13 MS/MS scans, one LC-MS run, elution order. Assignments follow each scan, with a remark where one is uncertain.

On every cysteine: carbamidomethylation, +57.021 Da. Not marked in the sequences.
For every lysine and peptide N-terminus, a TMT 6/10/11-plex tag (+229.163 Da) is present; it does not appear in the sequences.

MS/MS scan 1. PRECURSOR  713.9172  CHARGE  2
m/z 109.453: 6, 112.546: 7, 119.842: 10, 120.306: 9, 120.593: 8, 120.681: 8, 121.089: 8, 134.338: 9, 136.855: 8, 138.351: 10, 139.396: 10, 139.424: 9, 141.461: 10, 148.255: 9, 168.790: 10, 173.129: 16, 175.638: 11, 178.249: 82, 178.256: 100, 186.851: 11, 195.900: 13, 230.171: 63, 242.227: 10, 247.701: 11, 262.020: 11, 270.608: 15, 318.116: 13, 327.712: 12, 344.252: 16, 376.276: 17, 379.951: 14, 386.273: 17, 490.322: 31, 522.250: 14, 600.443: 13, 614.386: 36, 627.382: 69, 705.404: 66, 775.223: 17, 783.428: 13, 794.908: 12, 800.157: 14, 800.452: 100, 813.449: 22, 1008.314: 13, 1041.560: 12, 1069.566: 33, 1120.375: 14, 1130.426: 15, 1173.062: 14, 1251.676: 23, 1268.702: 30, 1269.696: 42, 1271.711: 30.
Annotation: 376.276 = y1+ +K, 490.322 = y2+ +N, 627.382 = y3+ +H, 813.449 = y5+ +AD, 1041.560 = y7+ +LD, 386.273 = b1+ +R, 614.386 = b3+ +LD, 800.452 = b5+ +AD, 783.428 = b5-NH3+, 705.404 = precursor-NH3++, 230.171 = tag ion
Sequence: RLDADHNK (0.95)
PTMs: only the fixed ones
Precursor error: +7.3 ppm
Cleavage: one end was not made by the enzyme

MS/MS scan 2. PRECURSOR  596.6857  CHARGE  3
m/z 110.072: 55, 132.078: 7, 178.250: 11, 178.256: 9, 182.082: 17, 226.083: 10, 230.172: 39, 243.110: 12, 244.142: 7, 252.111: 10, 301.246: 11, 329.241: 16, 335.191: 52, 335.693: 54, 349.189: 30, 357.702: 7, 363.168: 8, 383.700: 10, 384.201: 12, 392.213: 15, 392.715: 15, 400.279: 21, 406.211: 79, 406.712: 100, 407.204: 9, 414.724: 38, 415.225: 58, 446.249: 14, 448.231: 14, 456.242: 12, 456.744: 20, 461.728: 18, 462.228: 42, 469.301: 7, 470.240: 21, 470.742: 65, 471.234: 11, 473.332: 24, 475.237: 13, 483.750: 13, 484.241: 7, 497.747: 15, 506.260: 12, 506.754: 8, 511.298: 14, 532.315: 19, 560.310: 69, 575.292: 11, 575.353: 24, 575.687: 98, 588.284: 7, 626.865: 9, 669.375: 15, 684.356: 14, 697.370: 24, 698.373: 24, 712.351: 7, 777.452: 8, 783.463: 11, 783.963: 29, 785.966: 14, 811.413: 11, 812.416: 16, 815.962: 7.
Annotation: no assignments
Sequence: no reliable match

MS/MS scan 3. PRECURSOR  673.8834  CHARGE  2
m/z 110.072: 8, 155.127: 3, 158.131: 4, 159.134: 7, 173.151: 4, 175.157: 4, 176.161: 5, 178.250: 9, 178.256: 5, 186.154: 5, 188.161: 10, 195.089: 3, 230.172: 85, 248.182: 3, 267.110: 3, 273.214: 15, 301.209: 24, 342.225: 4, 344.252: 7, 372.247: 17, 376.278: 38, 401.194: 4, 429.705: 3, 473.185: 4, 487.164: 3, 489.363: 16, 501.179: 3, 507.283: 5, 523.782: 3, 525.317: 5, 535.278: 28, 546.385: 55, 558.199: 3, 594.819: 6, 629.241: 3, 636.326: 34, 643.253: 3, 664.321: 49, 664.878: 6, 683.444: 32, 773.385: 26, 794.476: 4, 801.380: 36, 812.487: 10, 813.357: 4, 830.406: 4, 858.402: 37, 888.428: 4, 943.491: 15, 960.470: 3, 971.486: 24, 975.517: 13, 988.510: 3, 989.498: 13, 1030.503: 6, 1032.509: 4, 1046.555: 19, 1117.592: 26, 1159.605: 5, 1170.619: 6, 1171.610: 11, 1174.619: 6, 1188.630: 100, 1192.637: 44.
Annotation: 376.278 = y1+ +K, 489.363 = y2+ +L, 546.385 = y3+ +G, 683.444 = y4+ +H, 342.225 = y4++, 812.487 = y5+ +E, 975.517 = y6+ +M[Dioxidation], 1046.555 = y7+ +A, 523.782 = y7++, 301.209 = b1+ +A, 372.247 = b2+ +A, 535.278 = b3+ +M[Dioxidation], 664.321 = b4+ +E, 801.380 = b5+ +H, 401.194 = b5++, 858.402 = b6+ +G, 429.705 = b6++, 971.486 = b7+ +L, 794.476 = y5-H2O+, 273.214 = a1+, 344.252 = a2+, 507.283 = a3+, 636.326 = a4+, 773.385 = a5+, 830.406 = a6+, 943.491 = a7+, 664.878 = precursor-H2O++, 195.089 = int. HG, 267.110 = int. EH, 487.164 = int. M[Dioxidation]EHG, 501.179 = int. AM[Dioxidation]EH, 110.072 = imm. H, 230.172 = tag ion
Sequence: AAM[Dioxidation]EHGLK (0.90)
PTMs: dioxidation on M3
Precursor error: +6.9 ppm

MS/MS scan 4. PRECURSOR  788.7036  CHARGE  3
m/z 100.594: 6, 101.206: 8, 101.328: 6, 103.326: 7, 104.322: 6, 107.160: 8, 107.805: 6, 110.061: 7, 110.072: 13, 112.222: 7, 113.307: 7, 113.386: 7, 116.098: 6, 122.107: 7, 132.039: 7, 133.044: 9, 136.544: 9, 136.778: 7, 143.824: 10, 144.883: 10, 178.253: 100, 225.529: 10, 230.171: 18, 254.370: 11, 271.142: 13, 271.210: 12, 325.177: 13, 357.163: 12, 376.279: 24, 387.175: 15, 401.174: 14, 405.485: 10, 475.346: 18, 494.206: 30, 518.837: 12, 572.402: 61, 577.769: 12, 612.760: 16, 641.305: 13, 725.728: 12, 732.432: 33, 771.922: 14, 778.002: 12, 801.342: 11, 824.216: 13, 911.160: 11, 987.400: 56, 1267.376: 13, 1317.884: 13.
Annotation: 376.279 = y1+ +K, 475.346 = y2+ +V, 572.402 = y3+ +P, 732.432 = y4+ +C, 641.305 = b3+ +CNH, 801.342 = b4+ +C, 401.174 = b4++, 987.400 = b6+ +AD, 494.206 = b6++, 357.163 = int. VCP, 110.072 = imm. H, 133.044 = imm. C(cam), 230.171 = tag ion
Sequence: CNHCADPACM[Oxidation]AVCPVK (0.80); else CNHCADP[Oxidation]ACMAVCPVK (0.10)
These differ only in where the modification sits.

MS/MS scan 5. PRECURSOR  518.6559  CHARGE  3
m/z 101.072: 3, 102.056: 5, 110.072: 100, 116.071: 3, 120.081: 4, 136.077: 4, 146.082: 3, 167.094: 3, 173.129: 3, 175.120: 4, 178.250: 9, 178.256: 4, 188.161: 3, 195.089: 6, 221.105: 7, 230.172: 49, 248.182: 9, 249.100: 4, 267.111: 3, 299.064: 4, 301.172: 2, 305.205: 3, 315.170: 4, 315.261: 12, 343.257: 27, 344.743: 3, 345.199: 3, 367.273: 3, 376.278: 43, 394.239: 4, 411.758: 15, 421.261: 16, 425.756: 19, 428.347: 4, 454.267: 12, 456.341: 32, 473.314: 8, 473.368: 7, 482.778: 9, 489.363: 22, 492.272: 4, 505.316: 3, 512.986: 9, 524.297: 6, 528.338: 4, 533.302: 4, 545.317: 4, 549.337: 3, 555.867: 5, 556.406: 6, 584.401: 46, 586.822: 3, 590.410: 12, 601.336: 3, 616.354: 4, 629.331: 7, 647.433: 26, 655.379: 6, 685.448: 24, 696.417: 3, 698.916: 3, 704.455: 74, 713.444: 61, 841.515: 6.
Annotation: 376.278 = y1+ +K, 489.363 = y2+ +L, 590.410 = y3+ +T, 647.433 = y4+ +G, 704.455 = y5+ +G, 841.515 = y6+ +H, 421.261 = y6++, 343.257 = b1+ +I, 456.341 = b2+ +I, 584.401 = b3+ +Q, 713.444 = b4+ +E, 425.756 = b5++ +H, 454.267 = b6++ +G, 482.778 = b7++ +G, 533.302 = b8++ +T, 696.417 = b4-NH3+, 524.297 = b8-H2O++, 315.261 = a1+, 428.347 = a2+, 556.406 = a3+, 685.448 = a4+, 167.094 = int. HG-CO, 195.089 = int. HG, 249.100 = int. EH-H2O, 267.111 = int. EH, 101.072 = imm. Q, 102.056 = imm. E, 110.072 = imm. H, 230.172 = tag ion
Sequence: IIQEHGGTLK (0.99)
PTMs: only the fixed ones
Precursor error: +7.5 ppm
Cleavage: one end was not made by the enzyme

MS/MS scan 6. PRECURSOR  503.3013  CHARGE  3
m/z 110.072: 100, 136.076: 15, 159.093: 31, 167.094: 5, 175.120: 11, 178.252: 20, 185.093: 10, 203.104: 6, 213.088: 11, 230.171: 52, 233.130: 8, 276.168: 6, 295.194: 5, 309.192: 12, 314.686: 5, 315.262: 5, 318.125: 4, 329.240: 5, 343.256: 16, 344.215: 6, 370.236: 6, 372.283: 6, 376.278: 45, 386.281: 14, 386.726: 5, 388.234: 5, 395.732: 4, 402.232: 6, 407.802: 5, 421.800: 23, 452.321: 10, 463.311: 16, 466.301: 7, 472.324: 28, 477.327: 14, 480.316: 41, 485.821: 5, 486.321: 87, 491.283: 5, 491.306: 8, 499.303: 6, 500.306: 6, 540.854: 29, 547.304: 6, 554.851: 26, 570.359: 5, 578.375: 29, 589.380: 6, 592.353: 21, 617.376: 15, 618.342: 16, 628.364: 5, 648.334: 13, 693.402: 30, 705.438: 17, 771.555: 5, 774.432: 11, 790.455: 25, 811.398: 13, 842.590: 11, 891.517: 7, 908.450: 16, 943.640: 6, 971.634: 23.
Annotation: 376.278 = y1+ +K, 463.311 = y2+ +S, 592.353 = y3+ +E, 705.438 = y4+ +L, 891.517 = y5+ +W, 343.256 = b1+ +L, 480.316 = b2+ +H, 617.376 = b3+ +H, 309.192 = b3++, 402.232 = b4++ +W, 344.215 = y4-H2O++, 315.262 = a1+, 452.321 = a2+, 589.380 = a3+, 110.072 = imm. H, 159.093 = imm. W, 230.171 = tag ion
Sequence: LHHWLESK (0.99)
PTMs: only the fixed ones
Precursor error: +7.1 ppm

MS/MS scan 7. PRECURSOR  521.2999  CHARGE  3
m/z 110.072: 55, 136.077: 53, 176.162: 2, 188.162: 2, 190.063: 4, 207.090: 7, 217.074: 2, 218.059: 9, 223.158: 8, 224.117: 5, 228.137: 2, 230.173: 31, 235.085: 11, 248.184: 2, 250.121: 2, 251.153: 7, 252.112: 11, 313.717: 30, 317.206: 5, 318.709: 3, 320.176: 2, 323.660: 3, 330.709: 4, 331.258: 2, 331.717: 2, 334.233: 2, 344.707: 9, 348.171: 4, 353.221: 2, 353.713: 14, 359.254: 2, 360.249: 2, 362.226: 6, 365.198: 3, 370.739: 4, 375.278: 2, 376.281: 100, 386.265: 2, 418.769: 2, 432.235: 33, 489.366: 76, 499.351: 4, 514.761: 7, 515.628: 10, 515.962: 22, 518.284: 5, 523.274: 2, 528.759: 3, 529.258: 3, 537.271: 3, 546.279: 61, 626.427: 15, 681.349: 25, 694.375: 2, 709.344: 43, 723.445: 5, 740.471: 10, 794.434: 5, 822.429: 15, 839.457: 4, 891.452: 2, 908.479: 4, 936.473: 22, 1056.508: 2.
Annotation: 376.281 = y1+ +K, 489.366 = y2+ +L, 626.427 = y3+ +H, 313.717 = y3++, 740.471 = y4+ +N, 370.739 = y4++, 317.206 = b1+ +S, 432.235 = b2+ +D, 546.279 = b3+ +N, 709.344 = b4+ +Y, 822.429 = b5+ +L, 936.473 = b6+ +N, 537.271 = b7++ +H, 359.254 = y1-NH3+, 723.445 = y4-NH3+, 362.226 = y4-NH3++, 418.769 = y5-NH3++, 529.258 = b3-NH3+, 1056.508 = b7-NH3+, 528.759 = b7-NH3++, 518.284 = a3+, 681.349 = a4+, 794.434 = a5+, 908.479 = a6+, 515.628 = precursor-NH3+++, 223.158 = int. HL-CO, 224.117 = int. NH-CO, 228.137 = int. LN, 251.153 = int. HL, 252.112 = int. NH, 365.198 = int. LNH, 110.072 = imm. H, 136.077 = imm. Y, 230.173 = tag ion
Sequence: SDNYLNHLK (0.99)
PTMs: only the fixed ones
Precursor error: +7.2 ppm
Cleavage: one end was not made by the enzyme

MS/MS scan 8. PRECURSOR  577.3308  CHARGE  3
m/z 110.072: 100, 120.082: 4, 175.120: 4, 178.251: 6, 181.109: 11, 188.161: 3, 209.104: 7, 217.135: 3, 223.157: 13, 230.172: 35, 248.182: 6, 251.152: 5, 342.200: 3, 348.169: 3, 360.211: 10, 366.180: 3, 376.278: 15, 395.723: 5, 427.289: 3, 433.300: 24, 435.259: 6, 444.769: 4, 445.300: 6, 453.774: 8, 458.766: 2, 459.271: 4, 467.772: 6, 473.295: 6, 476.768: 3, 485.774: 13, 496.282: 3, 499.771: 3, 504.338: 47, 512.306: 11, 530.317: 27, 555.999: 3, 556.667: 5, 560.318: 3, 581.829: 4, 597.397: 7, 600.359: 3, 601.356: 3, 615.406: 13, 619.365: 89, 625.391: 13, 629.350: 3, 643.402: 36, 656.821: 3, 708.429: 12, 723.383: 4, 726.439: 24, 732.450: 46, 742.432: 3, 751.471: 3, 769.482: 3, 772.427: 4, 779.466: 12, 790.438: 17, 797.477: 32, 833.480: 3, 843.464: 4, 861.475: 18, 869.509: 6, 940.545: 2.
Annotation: 376.278 = y1+ +K, 433.300 = y2+ +G, 504.338 = y3+ +A, 619.365 = y4+ +D, 732.450 = y5+ +I, 869.509 = y6+ +H, 435.259 = y6++, 940.545 = y7+ +A, 790.438 = b5+, 861.475 = b6+ +A, 499.771 = b7++ +H, 601.356 = y4-H2O+, 772.427 = b5-H2O+, 843.464 = b6-H2O+, 833.480 = a6+, 181.109 = int. AH-CO, 209.104 = int. AH, 223.157 = int. HI-CO, 251.152 = int. HI, 366.180 = int. HID, 110.072 = imm. H, 230.172 = tag ion
Sequence: NIGIM[Dioxidation]AHIDAGK (0.85)
PTMs: dioxidation on M5
Precursor error: +6.2 ppm

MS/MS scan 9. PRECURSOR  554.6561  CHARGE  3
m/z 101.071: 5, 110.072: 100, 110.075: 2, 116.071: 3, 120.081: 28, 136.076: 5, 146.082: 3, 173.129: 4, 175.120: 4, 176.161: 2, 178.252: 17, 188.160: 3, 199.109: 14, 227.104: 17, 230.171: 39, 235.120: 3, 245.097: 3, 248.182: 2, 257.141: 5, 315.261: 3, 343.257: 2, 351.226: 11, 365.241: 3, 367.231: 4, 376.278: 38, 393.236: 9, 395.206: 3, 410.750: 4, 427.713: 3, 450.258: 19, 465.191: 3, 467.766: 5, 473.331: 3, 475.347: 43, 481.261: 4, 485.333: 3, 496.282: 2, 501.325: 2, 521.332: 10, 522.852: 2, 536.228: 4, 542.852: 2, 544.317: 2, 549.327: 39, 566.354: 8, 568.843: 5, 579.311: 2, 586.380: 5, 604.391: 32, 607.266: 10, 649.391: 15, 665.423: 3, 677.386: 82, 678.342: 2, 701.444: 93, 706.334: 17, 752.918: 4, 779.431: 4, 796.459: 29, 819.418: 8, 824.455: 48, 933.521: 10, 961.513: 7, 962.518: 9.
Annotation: 376.278 = y1+ +K, 475.347 = y2+ +V, 604.391 = y3+ +E, 701.444 = y4+ +P, 351.226 = y4++, 393.236 = b1+ +Y, 450.258 = b2+ +G, 549.327 = b3+ +V, 677.386 = b4+ +Q, 824.455 = b5+ +F, 961.513 = b6+ +H, 481.261 = b6++, 586.380 = y3-H2O+, 410.750 = y5-H2O++, 365.241 = a1+, 521.332 = a3+, 649.391 = a4+, 796.459 = a5+, 933.521 = a6+, 199.109 = int. PE-CO, 227.104 = int. PE, 235.120 = int. HP, 101.071 = imm. Q, 110.072 = imm. H, 120.081 = imm. F, 136.076 = imm. Y, 230.171 = tag ion, 962.518 = b6+ M+1
Sequence: YGVQFHPEVK (0.99)
PTMs: only the fixed ones
Precursor error: +7.3 ppm
Cleavage: one end was not made by the enzyme

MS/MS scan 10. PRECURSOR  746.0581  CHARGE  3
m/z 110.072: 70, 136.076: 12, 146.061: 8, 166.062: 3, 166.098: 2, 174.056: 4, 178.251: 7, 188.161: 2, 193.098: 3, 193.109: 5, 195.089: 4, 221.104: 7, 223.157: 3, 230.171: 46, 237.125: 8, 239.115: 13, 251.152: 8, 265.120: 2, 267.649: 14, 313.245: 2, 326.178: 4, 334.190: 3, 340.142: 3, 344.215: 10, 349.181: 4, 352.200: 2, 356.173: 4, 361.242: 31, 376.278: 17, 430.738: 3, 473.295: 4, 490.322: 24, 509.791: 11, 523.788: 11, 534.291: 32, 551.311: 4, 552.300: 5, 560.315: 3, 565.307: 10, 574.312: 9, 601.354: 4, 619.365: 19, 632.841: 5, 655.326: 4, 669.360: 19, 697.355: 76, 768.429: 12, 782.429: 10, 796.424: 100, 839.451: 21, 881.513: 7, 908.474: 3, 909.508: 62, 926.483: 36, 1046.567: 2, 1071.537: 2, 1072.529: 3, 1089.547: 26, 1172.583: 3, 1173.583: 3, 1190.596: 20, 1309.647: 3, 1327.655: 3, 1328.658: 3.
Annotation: 376.278 = y1+ +K, 490.322 = y2+ +N, 619.365 = y3+ +E, 782.429 = y4+ +Y, 839.451 = y5+ +G, 926.483 = y6+ +S, 1089.547 = y7+ +Y, 1190.596 = y8+ +T, 1327.655 = y9+ +H, 344.215 = b1+ +N, 534.291 = b2+ +W[Trp->Kynurenin], 697.355 = b3+ +Y, 796.424 = b4+ +V, 909.508 = b5+ +I, 1046.567 = b6+ +H, 523.788 = b6++, 574.312 = b7++ +T, 473.295 = y2-NH3+, 601.354 = y3-H2O+, 908.474 = y6-H2O+, 1071.537 = y7-H2O+, 1072.529 = y7-NH3+, 1172.583 = y8-H2O+, 1309.647 = y9-H2O+, 655.326 = y9-H2O++, 565.307 = b7-H2O++, 669.360 = a3+, 768.429 = a4+, 881.513 = a5+, 221.104 = int. HT-H2O, 223.157 = int. IH-CO, 237.125 = int. TY-CO, 239.115 = int. HT, 251.152 = int. IH, 265.120 = int. TY, 334.190 = int. IHT-H2O, 352.200 = int. IHT, 110.072 = imm. H, 136.076 = imm. Y, 230.171 = tag ion, 1173.583 = y8-H2O+ M+1, 1328.658 = y9+ M+1
Sequence: NW[Trp->Kynurenin]YVIHTYSGYENK (0.90)
PTMs: oxidation to kynurenine on W2
Precursor error: +7.1 ppm

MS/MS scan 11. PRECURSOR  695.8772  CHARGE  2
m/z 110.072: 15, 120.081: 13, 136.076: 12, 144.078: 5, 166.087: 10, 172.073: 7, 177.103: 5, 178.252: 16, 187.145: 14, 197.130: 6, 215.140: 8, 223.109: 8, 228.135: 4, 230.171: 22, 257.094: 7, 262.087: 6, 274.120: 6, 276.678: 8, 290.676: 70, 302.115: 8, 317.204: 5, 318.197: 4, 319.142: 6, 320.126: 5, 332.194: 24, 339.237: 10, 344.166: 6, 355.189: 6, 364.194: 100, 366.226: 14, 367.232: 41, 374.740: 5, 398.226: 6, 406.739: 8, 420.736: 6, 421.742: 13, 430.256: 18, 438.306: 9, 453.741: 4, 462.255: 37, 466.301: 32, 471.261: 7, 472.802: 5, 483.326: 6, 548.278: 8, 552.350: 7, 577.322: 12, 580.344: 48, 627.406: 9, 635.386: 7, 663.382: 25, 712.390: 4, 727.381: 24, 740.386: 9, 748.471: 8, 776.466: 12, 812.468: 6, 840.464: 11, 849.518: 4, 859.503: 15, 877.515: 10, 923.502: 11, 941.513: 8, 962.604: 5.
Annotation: 166.087 = y1+ +F, 223.109 = y2+ +G, 367.232 = b1+ +H, 466.301 = b2+ +V, 580.344 = b3+ +N, 727.381 = b4+ +M[Oxidation], 840.464 = b5+ +L, 420.736 = b5++, 941.513 = b6+ +T, 471.261 = b6++, 319.142 = y3-H2O+, 320.126 = y3-NH3+, 663.382 = b4-CH4SO+, 776.466 = b5-CH4SO+, 877.515 = b6-CH4SO+, 923.502 = b6-H2O+, 462.255 = b6-H2O++, 339.237 = a1+, 438.306 = a2+, 552.350 = a3+, 812.468 = a5+, 110.072 = imm. H, 120.081 = imm. F, 230.171 = tag ion
Sequence: HVNM[Oxidation]LTLNGF (0.99)
PTMs: oxidation on M4
Precursor error: +8.7 ppm
Cleavage: one end was not made by the enzyme

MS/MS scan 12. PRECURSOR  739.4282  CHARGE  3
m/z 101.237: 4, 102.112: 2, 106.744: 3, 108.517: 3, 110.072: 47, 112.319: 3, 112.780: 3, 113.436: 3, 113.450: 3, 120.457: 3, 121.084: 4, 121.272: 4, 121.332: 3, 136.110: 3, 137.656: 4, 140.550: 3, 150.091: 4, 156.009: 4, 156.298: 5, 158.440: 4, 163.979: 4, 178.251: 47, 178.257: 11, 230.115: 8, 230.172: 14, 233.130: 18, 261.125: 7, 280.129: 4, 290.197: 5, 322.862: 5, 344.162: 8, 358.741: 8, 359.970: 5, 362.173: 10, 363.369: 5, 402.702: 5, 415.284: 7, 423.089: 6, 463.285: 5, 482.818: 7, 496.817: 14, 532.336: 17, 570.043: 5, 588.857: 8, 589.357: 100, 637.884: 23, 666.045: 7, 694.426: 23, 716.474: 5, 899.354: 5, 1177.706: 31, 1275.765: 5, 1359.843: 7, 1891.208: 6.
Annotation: 716.474 = b2+ +KE, 358.741 = b2++, 415.284 = b3++ +L, 496.817 = b4++ +Y, 532.336 = b5++ +A, 1177.706 = b6+ +N, 589.357 = b6++, 637.884 = b7++ +P, 694.426 = b8++ +L, 230.115 = int. TQ, 233.130 = int. PY-CO, 261.125 = int. PY, 344.162 = int. PYT-H2O, 362.173 = int. PYT, 110.072 = imm. H, 230.172 = tag ion
Sequence: KELYANPLHPYTQAL (0.95)
PTMs: only the fixed ones
Precursor error: +10.0 ppm
Cleavage: one end was not made by the enzyme

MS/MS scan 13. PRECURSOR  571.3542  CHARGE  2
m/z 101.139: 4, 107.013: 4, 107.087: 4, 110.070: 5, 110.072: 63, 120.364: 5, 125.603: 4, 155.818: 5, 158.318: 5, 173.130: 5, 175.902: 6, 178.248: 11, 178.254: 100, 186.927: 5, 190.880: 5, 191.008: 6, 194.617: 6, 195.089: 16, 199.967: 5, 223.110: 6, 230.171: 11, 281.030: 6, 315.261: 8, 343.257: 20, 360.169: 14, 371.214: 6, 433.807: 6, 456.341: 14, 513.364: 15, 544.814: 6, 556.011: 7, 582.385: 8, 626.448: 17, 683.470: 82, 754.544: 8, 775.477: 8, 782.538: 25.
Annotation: 223.110 = y2+ +GF, 360.169 = y3+ +H, 343.257 = b1+ +I, 456.341 = b2+ +L, 513.364 = b3+ +G, 626.448 = b4+ +L, 683.470 = b5+ +G, 782.538 = b6+ +V, 315.261 = a1+, 754.544 = a6+, 195.089 = int. HG, 110.072 = imm. H, 230.171 = tag ion
Sequence: ILGLGVHGF (0.99)
PTMs: only the fixed ones
Precursor error: +7.0 ppm
Cleavage: one end was not made by the enzyme

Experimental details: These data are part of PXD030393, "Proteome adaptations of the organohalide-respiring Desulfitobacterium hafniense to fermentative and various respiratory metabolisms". This one is from Desulfitobacterium hafniense DCB-2. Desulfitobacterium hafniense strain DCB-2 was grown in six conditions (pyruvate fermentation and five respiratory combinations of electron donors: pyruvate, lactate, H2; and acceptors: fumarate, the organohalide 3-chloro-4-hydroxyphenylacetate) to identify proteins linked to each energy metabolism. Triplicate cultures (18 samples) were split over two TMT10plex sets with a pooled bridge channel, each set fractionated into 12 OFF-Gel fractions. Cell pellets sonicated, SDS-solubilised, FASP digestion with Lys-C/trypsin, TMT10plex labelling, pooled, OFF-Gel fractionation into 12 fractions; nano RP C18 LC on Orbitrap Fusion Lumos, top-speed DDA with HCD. Recorded for this sample: strain: DCB-2; material: cells; extract: OFF-Gel peptide fraction; fraction: 09. The peptides come from proteins digested with trypsin. Spectra from Orbitrap Fusion Lumos, fragmentation method HCD.